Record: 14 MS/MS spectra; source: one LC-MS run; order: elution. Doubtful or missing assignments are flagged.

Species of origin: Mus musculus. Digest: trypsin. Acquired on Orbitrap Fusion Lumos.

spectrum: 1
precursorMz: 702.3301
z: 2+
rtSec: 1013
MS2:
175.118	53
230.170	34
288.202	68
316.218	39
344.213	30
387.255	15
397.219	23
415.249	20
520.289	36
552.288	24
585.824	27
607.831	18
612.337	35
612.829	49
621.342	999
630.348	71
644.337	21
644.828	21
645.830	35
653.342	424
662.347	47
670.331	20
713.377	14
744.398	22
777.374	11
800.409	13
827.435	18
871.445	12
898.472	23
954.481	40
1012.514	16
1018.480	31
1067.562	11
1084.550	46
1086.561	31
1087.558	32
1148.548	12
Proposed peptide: [+229.1629]-NAM[+15.9949]GSAS[+79.9663]ATIR 0.55 or [+229.1629]-NAM[+15.9949]GSASAT[+79.9663]IR 0.40
Protein match: Titin (Ttn, A2ASS6)
Ions assigned, assuming the first: y1 = 175.118; tag ion = 230.170; y2 = 288.202; a1 = 316.218; b1 = 344.213; a2 = 387.255; b2 = 415.249; parent-98^2+ = 653.342; parent-64^2+ = 670.331; b6-64 = 713.377; y8-98 = 744.398; b6 = 777.374; b9-98 = 1018.480

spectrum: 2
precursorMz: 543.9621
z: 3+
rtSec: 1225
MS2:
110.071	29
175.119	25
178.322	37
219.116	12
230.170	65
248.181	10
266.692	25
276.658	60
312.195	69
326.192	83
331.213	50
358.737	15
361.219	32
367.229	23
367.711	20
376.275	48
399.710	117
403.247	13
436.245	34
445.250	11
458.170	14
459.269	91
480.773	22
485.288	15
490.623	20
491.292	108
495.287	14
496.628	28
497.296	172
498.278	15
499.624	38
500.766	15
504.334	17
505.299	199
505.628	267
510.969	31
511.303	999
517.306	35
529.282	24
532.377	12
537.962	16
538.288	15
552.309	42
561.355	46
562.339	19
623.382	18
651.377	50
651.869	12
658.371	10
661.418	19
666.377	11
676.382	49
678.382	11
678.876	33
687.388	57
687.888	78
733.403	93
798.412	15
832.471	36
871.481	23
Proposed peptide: [+229.1629]-S[+79.9663]LSRTDEK[+229.1629]R 0.50 or [+229.1629]-SLS[+79.9663]RTDEK[+229.1629]R 0.30 or [+229.1629]-SLSRT[+79.9663]DEK[+229.1629]R 0.15
Protein match: Alpha-protein kinase 2 (Alpk2, Q91ZB0)
Ions assigned, assuming the first: y1 = 175.119; tag ion = 230.170; y2^2+ = 266.692; y3^2+ = 331.213; b6-98^2+ = 436.245; b7-98^2+ = 500.766; parent-98^3+ = 511.303; y6^2+ = 517.306; y2 = 532.377; parent-18^3+ = 537.962; parent-17^3+ = 538.288; y7-17^2+ = 552.309; y3 = 661.418; b6-98 = 871.481

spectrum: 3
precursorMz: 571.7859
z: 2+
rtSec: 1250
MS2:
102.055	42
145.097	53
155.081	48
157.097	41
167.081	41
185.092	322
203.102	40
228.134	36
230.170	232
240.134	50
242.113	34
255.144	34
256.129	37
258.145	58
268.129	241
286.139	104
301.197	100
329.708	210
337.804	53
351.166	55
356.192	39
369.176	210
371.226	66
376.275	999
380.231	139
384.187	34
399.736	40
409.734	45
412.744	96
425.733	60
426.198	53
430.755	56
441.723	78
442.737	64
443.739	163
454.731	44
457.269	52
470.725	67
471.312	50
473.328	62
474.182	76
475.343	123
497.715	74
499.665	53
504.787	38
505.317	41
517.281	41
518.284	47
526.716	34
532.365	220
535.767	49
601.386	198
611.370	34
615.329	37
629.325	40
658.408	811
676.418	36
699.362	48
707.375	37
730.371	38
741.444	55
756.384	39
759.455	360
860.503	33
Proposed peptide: [+42.0106]-AATTGS[+79.9663]GVK[+229.1629] 0.99
Bond coverage: 7 of 8
Protein match: Ubiquitin-conjugating enzyme E2 variant 1 (Ube2v1, Q9CZY3)
Order not fixed by the main ion series: A1-A2
Ions assigned: a2 = 157.097; b2-18 = 167.081; b2 = 185.092; int(TT) = 203.102; tag ion = 230.170; a3 = 258.145; b3-18 = 268.129; b3 = 286.139; y4-98^2+ = 301.197; y5-98^2+ = 329.708; b4-18 = 369.176; y1 = 376.275; y6-98^2+ = 380.231; b5-18 = 426.198; y7-98^2+ = 430.755; y2 = 475.343; y3 = 532.365; y4-98 = 601.386; y5-98 = 658.408; y4 = 699.362; y5 = 756.384; y6-98 = 759.455; y7-98 = 860.503

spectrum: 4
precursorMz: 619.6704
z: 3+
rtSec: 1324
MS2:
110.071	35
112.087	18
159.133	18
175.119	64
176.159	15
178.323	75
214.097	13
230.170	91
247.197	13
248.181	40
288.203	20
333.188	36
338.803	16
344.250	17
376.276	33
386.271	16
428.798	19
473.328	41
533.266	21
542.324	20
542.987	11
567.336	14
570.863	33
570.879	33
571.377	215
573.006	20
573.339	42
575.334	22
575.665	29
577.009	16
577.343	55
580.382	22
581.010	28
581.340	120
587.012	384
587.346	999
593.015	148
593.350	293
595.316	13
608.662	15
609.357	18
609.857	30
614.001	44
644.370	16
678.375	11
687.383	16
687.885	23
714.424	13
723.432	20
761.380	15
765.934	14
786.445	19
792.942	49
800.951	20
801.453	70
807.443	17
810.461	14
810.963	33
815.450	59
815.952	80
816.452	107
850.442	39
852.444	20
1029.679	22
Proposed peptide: [+229.1629]-RSS[+79.9663]VK[+229.1629]VEAEASR 0.55 or [+229.1629]-RS[+79.9663]SVK[+229.1629]VEAEASR 0.45
Protein match: NGFI-A-binding protein 2 (Nab2, Q61127)
Ions assigned, assuming the first: immonium R-17 = 112.087; y1 = 175.119; tag ion = 230.170; y3 = 333.188; b1 = 386.271; y5 = 533.266; b3-98 = 542.324; parent-98^3+ = 587.012; y9^2+ = 609.357; parent-17^3+ = 614.001; y11-98^2+ = 687.383; y11-98^2+ iso1 = 687.885; y7 = 761.380

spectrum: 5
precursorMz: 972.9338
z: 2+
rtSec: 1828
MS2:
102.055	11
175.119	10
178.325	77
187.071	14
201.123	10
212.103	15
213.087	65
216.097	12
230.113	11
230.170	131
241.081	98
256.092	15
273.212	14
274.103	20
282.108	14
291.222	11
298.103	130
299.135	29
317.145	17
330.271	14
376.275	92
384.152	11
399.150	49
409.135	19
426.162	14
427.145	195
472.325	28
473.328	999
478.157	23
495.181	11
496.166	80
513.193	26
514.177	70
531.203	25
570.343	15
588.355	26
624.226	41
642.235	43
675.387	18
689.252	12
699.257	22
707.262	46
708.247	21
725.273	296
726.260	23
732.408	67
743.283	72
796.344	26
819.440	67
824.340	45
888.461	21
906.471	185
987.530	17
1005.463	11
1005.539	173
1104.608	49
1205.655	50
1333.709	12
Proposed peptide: [+42.0106]-S[+79.9663]EGESQTVVSSGSDPK[+229.1629] 0.99
Bond coverage: 11 of 15
Protein match: Nuclear receptor-binding protein (Nrbp1, Q99J45)
Order not fixed by the main ion series: S1-S5
Ions assigned: immonium E = 102.055; int(EG) = 187.071; int(TV) = 201.123; int(QT-18) = 212.103; int(DP) = 213.087; int(SQ) = 216.097; int(QT) = 230.113; tag ion = 230.170; b2-98 = 241.081; int(GES-18) = 256.092; int(GES) = 274.103; b3-98 = 298.103; int(SQT-18) = 299.135; int(SQT) = 317.145; y1 = 376.275; b4-98 = 427.145; y2 = 473.328; b5-98 = 514.177; y3-18 = 570.343; y3 = 588.355; b6-98 = 642.235; y4 = 675.387; y5 = 732.408; b7-98 = 743.283; y6 = 819.440; y7-18 = 888.461; y7 = 906.471; y8-18 = 987.530; y8 = 1005.539; y9 = 1104.608; y10 = 1205.655; y11 = 1333.709

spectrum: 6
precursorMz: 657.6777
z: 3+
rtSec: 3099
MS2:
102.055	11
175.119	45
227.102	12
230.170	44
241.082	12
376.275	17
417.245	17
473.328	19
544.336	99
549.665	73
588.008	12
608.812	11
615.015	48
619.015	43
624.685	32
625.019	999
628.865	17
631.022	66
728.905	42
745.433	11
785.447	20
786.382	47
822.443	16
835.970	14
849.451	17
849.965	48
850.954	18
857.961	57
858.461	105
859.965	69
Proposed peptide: [+42.0106]-SDK[+229.1629]S[+79.9663]DLK[+229.1629]AELER 0.45 or [+42.0106]-S[+79.9663]DK[+229.1629]SDLK[+229.1629]AELER 0.45
Ions assigned, assuming the first: a1 = 102.055; y1 = 175.119; tag ion = 230.170; y3 = 417.245; y7^2+ = 544.336; parent-98^3+ = 625.019; b7-98^2+ = 628.865; b9-98^2+ = 728.905; b10-98^2+ = 785.447; b5-98 = 786.382; b11-98^2+ = 849.965

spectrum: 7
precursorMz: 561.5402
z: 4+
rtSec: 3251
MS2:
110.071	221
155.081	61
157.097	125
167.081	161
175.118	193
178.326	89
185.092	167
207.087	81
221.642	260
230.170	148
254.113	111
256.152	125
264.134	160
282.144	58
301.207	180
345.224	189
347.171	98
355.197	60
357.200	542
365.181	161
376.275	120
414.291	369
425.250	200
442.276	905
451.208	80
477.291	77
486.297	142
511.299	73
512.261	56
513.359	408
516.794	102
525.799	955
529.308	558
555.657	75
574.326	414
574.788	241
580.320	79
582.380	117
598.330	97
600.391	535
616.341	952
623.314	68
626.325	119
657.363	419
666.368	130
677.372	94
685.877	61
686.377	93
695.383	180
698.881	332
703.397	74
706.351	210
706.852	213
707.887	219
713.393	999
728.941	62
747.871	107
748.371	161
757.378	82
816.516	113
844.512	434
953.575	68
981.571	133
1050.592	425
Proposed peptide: [+229.1629]-AIVSPFHS[+79.9663]PPSTPSSPGIR 0.99
Bond coverage: 14 of 18
Protein match: CapZ-interacting protein (Rcsd1, Q3UZA1)
Order not fixed by the main ion series: P5-F6, P10-T12, G17-I18
Ions assigned: immonium H = 110.071; int(PG) = 155.081; int(SP-28) = 157.097; int(SP-18) = 167.081; y1 = 175.118; int(SP) = 185.092; y4^2+ = 221.642; tag ion = 230.170; y5-18^2+ = 256.152; int(PPS-18) = 264.134; int(PPS) = 282.144; b1 = 301.207; y3 = 345.224; int(SPGI) = 355.197; y7^2+ = 357.200; b2 = 414.291; y4-17 = 425.250; y4 = 442.276; y5-18 = 511.299; b3 = 513.359; b8-98^2+ = 525.799; y5 = 529.308; b9-98^2+ = 574.326; b8^2+ = 574.788; b4-18 = 582.380; y6-18 = 598.330; b4 = 600.391; y6 = 616.341; b9^2+ = 623.314; b11-98^2+ = 666.368; y7-18 = 695.383; b11-18^2+ = 706.351; b11-18^2+ iso1 = 706.852; y7 = 713.393; a6 = 816.516; b6 = 844.512; a7 = 953.575; b7 = 981.571; b8-98 = 1050.592

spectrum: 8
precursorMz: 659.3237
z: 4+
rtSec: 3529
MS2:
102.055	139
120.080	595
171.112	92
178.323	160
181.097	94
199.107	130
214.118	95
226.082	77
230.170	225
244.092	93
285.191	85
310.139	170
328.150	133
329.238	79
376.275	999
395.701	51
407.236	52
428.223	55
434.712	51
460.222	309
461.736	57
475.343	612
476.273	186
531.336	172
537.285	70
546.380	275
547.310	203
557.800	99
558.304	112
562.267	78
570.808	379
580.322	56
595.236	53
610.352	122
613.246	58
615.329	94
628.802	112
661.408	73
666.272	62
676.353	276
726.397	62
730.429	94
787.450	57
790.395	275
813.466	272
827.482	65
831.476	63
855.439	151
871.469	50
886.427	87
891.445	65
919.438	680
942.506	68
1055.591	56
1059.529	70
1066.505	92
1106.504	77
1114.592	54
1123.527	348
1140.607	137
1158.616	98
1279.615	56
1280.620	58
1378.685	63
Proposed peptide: [+229.1629]-VM[+15.9949]AENEFGVGVPTETS[+79.9663]DAVK[+229.1629] 0.85 or [+229.1629]-VM[+15.9949]AENEFGVGVPTET[+79.9663]SDAVK[+229.1629] 0.10
Bond coverage: 14 of 19
Protein match: Titin (Ttn, A2ASS6)
Order not fixed by the main ion series: V9-G10, P12-S16
Ions assigned, assuming the first: immonium E = 102.055; immonium F = 120.080; int(AV) = 171.112; int(PT-18) = 181.097; int(PT) = 199.107; int(GVG) = 214.118; int(EN-18) = 226.082; tag ion = 230.170; int(EN) = 244.092; int(PTE-18) = 310.139; int(PTE) = 328.150; b1 = 329.238; y1 = 376.275; y2 = 475.343; b2 = 476.273; y3 = 546.380; b3 = 547.310; y9^2+ = 628.802; y4 = 661.408; b4 = 676.353; b5-64 = 726.397; y5-98 = 730.429; b5 = 790.395; y6-98 = 831.476; b6-64 = 855.439; a6 = 891.445; b6 = 919.438; b8-64 = 1059.529; b7 = 1066.505; b8-17 = 1106.504; b8 = 1123.527; y9-98 = 1158.616; b10 = 1279.615; b10 iso1 = 1280.620; b11 = 1378.685

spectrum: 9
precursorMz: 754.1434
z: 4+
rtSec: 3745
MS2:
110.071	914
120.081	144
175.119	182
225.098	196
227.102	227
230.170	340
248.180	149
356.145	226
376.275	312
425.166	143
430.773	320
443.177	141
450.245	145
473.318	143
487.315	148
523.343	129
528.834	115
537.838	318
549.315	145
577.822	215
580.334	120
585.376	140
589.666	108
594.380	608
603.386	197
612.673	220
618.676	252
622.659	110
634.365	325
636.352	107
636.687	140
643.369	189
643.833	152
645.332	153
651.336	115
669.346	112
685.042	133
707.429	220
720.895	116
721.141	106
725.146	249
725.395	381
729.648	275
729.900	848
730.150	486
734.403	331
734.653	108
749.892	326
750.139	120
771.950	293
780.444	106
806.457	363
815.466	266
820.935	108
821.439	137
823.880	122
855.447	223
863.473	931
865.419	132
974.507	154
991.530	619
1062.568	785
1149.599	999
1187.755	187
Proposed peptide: [+229.1629]-K[+229.1629]FGS[+79.9663]LTLPEESHSAQGASVVFQR 0.98
Bond coverage: 11 of 22
Protein match: Regulator of microtubule dynamics protein 2 (Rmdn2, Q8BSE0)
Order not fixed by the main ion series: K1-L7, P8-E10, A17-V19, F21-Q22
Ions assigned: immonium H = 110.071; immonium F = 120.081; y1 = 175.119; int(SH) = 225.098; int(PE) = 227.102; tag ion = 230.170; int(PEE) = 356.145; b4-98^2+ = 430.773; int(PEES) = 443.177; y3 = 450.245; b5-98^2+ = 487.315; b6-98^2+ = 537.838; y4 = 549.315; b6-18^2+ = 577.822; b7-98^2+ = 594.380; b7-18^2+ = 634.365; b7^2+ = 643.369; y12^2+ = 643.833; b13^3+ = 651.336; b9-98^2+ = 707.429; parent-98^4+ = 729.648; parent-98^4+ iso1 = 729.900; parent-98^4+ iso2 = 730.150; parent-17^4+ = 749.892; parent-17^4+ iso1 = 750.139; b10-98^2+ = 771.950; y7 = 806.457; b11-98^2+ = 815.466; b10^2+ = 820.935; b10^2+ iso1 = 821.439; b20^3+ = 855.447; y8 = 863.473; y9-17 = 974.507; y9 = 991.530; y10 = 1062.568; y11 = 1149.599; b7-98 = 1187.755

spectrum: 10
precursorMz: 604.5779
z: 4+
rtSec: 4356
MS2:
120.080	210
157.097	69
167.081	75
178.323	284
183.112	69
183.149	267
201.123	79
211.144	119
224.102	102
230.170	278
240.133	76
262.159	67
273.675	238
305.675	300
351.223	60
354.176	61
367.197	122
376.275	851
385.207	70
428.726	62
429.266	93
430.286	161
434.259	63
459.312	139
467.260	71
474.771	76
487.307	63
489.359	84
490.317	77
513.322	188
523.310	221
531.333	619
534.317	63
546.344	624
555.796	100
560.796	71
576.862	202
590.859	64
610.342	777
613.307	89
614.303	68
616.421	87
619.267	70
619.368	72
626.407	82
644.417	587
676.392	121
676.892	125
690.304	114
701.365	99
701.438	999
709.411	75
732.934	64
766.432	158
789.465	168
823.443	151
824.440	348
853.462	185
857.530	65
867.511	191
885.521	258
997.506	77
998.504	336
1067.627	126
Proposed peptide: [+229.1629]-SLTLGPSLS[+79.9663]LGNISGVSM[+15.9949]K[+229.1629] 0.70 or [+229.1629]-SLTLGPS[+79.9663]LSLGNISGVSM[+15.9949]K[+229.1629] 0.30
Protein match: Protein cordon-bleu (Cobl, Q5NBX1)
Ions assigned, assuming the first: int(GV) = 157.097; int(SL-18) = 183.112; int(SL) = 201.123; tag ion = 230.170; y2^2+ = 262.159; y3-64^2+ = 273.675; y3^2+ = 305.675; y1 = 376.275; b2 = 430.286; y2-64 = 459.312; y7-18^2+ = 474.771; b3-18 = 513.322; y2 = 523.310; b3 = 531.333; y3-64 = 546.344; y9-17^2+ = 560.796; y3 = 610.342; a4 = 616.421; b4-18 = 626.407; b4 = 644.417; b5 = 701.438; y4 = 709.411; y5 = 766.432; y6-64 = 789.465; y6 = 853.462; a7 = 857.530; b7-18 = 867.511; b7 = 885.521; b9-98 = 1067.627

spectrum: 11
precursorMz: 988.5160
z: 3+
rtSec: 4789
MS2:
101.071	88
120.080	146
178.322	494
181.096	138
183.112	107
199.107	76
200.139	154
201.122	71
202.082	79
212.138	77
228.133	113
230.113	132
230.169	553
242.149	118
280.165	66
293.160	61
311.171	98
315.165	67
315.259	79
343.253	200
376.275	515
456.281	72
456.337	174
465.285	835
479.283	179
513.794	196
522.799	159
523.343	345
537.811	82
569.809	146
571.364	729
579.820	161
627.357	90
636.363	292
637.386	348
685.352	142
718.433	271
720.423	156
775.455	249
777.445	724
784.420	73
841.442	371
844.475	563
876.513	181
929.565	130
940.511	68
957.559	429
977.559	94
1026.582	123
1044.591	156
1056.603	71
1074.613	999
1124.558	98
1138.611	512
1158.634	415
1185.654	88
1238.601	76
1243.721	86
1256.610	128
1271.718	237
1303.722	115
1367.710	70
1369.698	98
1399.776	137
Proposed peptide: [+229.1629]-LLDFGS[+79.9663]LSNLQVTQPTVGM[+15.9949]NFK[+229.1629] 0.99
Bond coverage: 15 of 21
Protein match: Small ribosomal subunit protein eS17 (Rps17, P63276)
Order not fixed by the main ion series: S6-N9, Q11-V12, T13-Q14, P15-T16
Ions assigned: immonium Q = 101.071; immonium F = 120.080; int(PT-18) = 181.096; int(LS-18) = 183.112; int(PT) = 199.107; int(NL-28) = 200.139; int(LS) = 201.122; int(SN) = 202.082; int(NL) = 228.133; int(TQ) = 230.113; tag ion = 230.169; int(LQ) = 242.149; int(LSN) = 315.165; a1 = 315.259; b1 = 343.253; y1 = 376.275; b2 = 456.337; y2 = 523.343; y8-64^2+ = 537.811; y8^2+ = 569.809; b3 = 571.364; y3 = 637.386; b4 = 718.433; y4-64 = 720.423; b5 = 775.455; y5-64 = 777.445; y4 = 784.420; y5 = 841.442; b6-98 = 844.475; y6-64 = 876.513; y6 = 940.511; b7-98 = 957.559; y7-64 = 977.559; b8-98 = 1044.591; y8-64 = 1074.613; b8-18 = 1124.558; y8 = 1138.611; b9-98 = 1158.634; b9-18 = 1238.601; b9 = 1256.610; b10-98 = 1271.718; y10-64 = 1303.722; y10 = 1367.710; b10 = 1369.698; b11-98 = 1399.776

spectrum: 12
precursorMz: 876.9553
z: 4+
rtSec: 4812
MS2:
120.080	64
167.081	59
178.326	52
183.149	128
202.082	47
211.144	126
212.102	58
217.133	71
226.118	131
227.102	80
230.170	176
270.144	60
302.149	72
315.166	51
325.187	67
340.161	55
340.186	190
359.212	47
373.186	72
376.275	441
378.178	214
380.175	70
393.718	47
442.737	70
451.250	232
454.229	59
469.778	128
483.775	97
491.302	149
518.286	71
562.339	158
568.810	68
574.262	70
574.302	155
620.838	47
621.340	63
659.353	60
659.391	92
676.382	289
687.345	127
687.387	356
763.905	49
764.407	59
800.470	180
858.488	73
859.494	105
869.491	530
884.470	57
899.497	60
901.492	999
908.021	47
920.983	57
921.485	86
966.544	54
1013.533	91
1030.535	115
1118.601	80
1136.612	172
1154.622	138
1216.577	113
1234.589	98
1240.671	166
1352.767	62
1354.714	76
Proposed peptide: [+229.1629]-ETGGLLS[+79.9663]PSTPFGASNLLVNPLEPQNADK[+229.1629] 0.95
Bond coverage: 12 of 28
Protein match: SRSF protein kinase 3 (Srpk3, Q9Z0G2)
Order not fixed by the main ion series: T2-G4, S7-V19, P21-L22, P24-Q25
Ions assigned: immonium F = 120.080; int(PL-28) = 183.149; int(SN) = 202.082; int(PL) = 211.144; int(NP) = 212.102; int(PQ) = 226.118; int(EP) = 227.102; tag ion = 230.170; int(PFG) = 302.149; int(SNL) = 315.166; int(NPL) = 325.187; int(PQN) = 340.161; int(PLE) = 340.186; b1 = 359.212; int(PFGA) = 373.186; y1 = 376.275; y5-18^2+ = 393.718; y6-17^2+ = 442.737; y6^2+ = 451.250; int(NPLE) = 454.229; y2 = 491.302; y3 = 562.339; int(PFGASN) = 574.262; b4 = 574.302; y9^2+ = 620.838; y9^2+ iso1 = 621.340; y4-17 = 659.353; a5 = 659.391; y4 = 676.382; b5 = 687.387; b6 = 800.470; b7-98 = 869.491; y6-17 = 884.470; y6 = 901.492; b8-98 = 966.544; y7 = 1030.535; y19-17^2+ = 1118.601; b10-98 = 1154.622; b10-18 = 1234.589; y9 = 1240.671; y10 = 1354.714

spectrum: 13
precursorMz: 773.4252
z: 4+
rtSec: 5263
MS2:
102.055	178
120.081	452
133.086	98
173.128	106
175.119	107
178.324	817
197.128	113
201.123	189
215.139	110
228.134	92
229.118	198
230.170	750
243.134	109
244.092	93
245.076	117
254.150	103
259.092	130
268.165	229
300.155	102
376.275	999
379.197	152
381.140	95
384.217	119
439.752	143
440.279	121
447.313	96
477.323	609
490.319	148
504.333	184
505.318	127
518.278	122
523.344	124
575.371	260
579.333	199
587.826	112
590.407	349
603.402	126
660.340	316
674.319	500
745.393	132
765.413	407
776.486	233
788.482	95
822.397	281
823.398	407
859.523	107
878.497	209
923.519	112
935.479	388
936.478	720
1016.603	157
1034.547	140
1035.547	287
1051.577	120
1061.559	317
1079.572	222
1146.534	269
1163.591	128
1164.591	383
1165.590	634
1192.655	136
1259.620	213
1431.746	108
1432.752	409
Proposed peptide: [+229.1629]-YSVWIGGSILASLSTFQQM[+15.9949]WITK[+229.1629] 0.99
Bond coverage: 11 of 22
Protein match: Actin, alpha skeletal muscle (Acta1, P68134)
Order not fixed by the main ion series: Y1-V3, G6-S8, L10-Q17
Ions assigned: immonium F = 120.081; int(IGG) = 228.134; tag ion = 230.170; y1 = 376.275; y2 = 477.323; b3 = 579.333; y3 = 590.407; b4 = 765.413; y4 = 776.486; y5-64 = 859.523; b5 = 878.497; y5 = 923.519; y6-17 = 1034.547; y6 = 1051.577; b8-18 = 1061.559; b8 = 1079.572; b9 = 1192.655

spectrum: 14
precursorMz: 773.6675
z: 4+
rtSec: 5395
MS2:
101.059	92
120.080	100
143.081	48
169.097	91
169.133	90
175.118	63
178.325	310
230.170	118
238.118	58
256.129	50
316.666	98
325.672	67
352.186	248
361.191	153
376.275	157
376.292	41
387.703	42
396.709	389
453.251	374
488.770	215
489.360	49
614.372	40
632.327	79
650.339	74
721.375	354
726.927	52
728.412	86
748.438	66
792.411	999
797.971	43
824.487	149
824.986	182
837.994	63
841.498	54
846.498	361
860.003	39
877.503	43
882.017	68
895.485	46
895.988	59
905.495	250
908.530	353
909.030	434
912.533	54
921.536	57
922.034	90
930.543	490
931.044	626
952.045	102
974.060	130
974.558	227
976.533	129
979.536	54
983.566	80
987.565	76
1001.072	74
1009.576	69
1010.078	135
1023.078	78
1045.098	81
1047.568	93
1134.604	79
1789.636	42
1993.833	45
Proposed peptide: [+229.1629]-TM[+15.9949]ATAALAASPAPVSNLQVQVLTS[+79.9663]LRR 0.40 or [+229.1629]-TM[+15.9949]ATAALAASPAPVS[+79.9663]NLQVQVLTSLRR 0.30 or [+229.1629]-TM[+15.9949]ATAALAASPAPVSNLQVQVLT[+79.9663]SLRR 0.25
Ions assigned, assuming the first: y1 = 175.118; tag ion = 230.170; y5^3+ = 238.118; int(ASP) = 256.129; y5-98 = 614.372; b4-18 = 632.327; b4 = 650.339; b5 = 721.375; b6-64 = 728.412; y13-98^2+ = 748.438; b6 = 792.411; y14-98^2+ = 797.971; b7-64 = 841.498; y15-98^2+ = 846.498; a7 = 877.503; y16-98^2+ = 882.017; y15^2+ = 895.485; y15^2+ iso1 = 895.988; b7 = 905.495; b8-64 = 912.533; y17-98^2+ = 930.543; y17-98^2+ iso1 = 931.044; y18-98^2+ = 974.060; y18-98^2+ iso1 = 974.558; b8 = 976.533; y17^2+ = 979.536; b9-64 = 983.566; y19-98^2+ = 1009.576; y19-98^2+ iso1 = 1010.078; y20-98^2+ = 1045.098; b9 = 1047.568; b10 = 1134.604